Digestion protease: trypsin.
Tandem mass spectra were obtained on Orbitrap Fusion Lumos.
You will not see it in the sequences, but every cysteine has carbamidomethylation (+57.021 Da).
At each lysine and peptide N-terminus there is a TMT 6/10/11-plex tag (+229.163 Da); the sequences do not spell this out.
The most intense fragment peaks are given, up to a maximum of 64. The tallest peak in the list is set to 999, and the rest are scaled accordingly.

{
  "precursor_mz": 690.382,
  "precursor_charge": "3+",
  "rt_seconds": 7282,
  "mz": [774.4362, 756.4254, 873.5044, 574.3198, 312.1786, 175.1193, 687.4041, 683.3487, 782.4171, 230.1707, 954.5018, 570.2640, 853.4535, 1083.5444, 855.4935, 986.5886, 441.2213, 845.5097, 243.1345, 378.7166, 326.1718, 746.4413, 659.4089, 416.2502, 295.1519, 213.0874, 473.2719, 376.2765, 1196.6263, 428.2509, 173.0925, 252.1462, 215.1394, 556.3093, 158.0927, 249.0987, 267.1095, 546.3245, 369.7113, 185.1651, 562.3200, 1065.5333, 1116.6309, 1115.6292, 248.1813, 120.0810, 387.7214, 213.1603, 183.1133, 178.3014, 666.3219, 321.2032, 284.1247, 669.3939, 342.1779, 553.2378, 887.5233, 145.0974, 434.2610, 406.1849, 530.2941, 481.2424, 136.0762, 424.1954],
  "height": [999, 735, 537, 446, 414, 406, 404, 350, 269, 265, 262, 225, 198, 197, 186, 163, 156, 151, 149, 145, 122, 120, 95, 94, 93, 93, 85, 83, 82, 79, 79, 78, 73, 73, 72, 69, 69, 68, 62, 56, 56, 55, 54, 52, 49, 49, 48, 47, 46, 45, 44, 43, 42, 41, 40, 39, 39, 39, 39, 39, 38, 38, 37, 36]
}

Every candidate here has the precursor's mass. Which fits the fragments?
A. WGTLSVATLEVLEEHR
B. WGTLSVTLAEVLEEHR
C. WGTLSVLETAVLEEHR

Answer: C
How many b and y ions match? 14 for A, 14 for B and 19 for C.

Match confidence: very strong, 99%
Identified fragments: 145.0974 int(TA-CO), 158.0927 y1-NH3, 173.0925 int(TA), 175.1193 y1, 185.1651 int(VL-CO), 213.1603 int(VL), 215.1394 int(TL), 230.1707 cleaved tag, 243.1345 int(LE), 249.0987 int(EH-H2O), 267.1095 int(EH), 295.1519 y2-NH3, 312.1786 y2, 342.1779 y5^2, 416.2502 b1, 424.1954 y3-NH3, 441.2213 y3, 473.2719 b2, 546.3245 a3, 553.2378 y4-NH3, 556.3093 b3-H2O, 570.2640 y4, 574.3198 b3, 659.4089 a4, 666.3219 y5-NH3, 669.3939 b4-H2O, 683.3487 y5, 687.4041 b4, 746.4413 a5, 756.4254 b5-H2O, 774.4362 b5, 782.4171 y6, 845.5097 a6, 853.4535 y7, 855.4935 b6-H2O, 873.5044 b6, 954.5018 y8, 986.5886 b7, 1065.5333 y9-H2O, 1083.5444 y9, 1115.6292 b8, 1116.6309 b8+i, 1196.6263 y10